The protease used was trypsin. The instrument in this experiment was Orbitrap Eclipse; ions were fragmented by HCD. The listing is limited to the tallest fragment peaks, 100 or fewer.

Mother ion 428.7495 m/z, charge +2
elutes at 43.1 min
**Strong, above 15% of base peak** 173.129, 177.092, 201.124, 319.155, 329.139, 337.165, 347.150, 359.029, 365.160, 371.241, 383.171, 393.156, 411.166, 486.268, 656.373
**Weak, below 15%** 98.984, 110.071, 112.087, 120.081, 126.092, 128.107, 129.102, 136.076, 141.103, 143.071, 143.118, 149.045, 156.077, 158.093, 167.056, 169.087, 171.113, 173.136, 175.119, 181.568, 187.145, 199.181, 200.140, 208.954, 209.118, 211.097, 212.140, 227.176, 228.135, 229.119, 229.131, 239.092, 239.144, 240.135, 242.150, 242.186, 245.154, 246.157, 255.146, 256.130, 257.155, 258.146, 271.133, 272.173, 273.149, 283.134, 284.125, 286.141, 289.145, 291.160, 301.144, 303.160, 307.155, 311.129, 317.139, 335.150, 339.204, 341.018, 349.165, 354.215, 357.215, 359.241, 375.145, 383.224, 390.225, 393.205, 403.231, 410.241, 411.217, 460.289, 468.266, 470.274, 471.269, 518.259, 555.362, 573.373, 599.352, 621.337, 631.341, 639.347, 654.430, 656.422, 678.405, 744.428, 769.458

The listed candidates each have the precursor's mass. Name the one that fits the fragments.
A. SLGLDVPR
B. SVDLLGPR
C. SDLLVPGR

A. Series b and y, matched ions: 9 for A, 4 for B and 3 for C.

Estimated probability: 99%
Annotated peaks: [(173.129, "a2"), (656.373, "y6"), (371.241, "y3"), (486.268, "y4"), (201.124, "b2"), (255.146, "y2-NH3"), (272.173, "y2"), (175.119, "y1"), (258.146, "b3"), (599.352, "y5"), (286.141, "GLD internal"), (158.093, "y1-NH3"), (354.215, "y3-NH3"), (240.135, "b3-H2O"), (639.347, "y6-NH3"), (112.087, "imm(R-NH3)"), (769.458, "y7")]